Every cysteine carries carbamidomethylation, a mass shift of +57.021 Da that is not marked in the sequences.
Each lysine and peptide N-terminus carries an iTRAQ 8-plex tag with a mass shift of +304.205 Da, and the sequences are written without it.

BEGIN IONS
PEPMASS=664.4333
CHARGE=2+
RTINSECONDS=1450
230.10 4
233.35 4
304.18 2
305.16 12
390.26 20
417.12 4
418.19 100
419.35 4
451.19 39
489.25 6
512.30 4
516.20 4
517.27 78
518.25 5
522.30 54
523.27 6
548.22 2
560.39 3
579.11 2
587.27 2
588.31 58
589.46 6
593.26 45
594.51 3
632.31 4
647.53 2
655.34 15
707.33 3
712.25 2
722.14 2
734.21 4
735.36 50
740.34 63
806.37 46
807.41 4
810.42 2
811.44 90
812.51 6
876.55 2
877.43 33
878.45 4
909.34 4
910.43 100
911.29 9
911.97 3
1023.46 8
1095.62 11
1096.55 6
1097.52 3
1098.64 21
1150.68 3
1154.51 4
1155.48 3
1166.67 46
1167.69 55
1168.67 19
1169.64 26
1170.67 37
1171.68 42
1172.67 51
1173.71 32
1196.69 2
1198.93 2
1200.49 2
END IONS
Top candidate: LVAFAAK
Estimated probability: 0.99
Mods: only the fixed ones
Molecular formula: C49[13C]14H106N14[15N]2O14
Calculated monoisotopic mass: 1326.8485 Da
Error: +2.7 ppm
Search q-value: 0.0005
Protein: Ribonucleoside-diphosphate reductase small chain 2 (RNR4, P49723)
Location: 179-185
Order taken from the database: none
Matched peaks: 451.19 (y1+) | 522.30 (y2+) | 593.26 (y3+) | 740.34 (y4+) | 811.44 (y5+) | 910.43 (y6+) | 418.19 (b1+) | 517.27 (b2+) | 588.31 (b3+) | 735.36 (b4+) | 806.37 (b5+) | 877.43 (b6+) | 390.26 (a1+) | 489.25 (a2+) | 560.39 (a3+) | 707.33 (a4+) | 655.34 (precursor-H2O++) | 419.35 (b1+ isotope) | 518.25 (b2+ isotope) | 523.27 (y2+ isotope) | 589.46 (b3+ isotope) | 807.41 (b5+ isotope) | 812.51 (y5+ isotope) | 878.45 (b6+ isotope) | 911.29 (y6+ isotope)

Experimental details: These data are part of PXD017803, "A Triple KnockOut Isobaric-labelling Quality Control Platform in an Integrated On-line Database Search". The sample analysed here came from Saccharomyces cerevisiae. The digestion used trypsin. Dissociation method: CID. Low-resolution MS/MS; allow 0.5 m/z on fragment masses.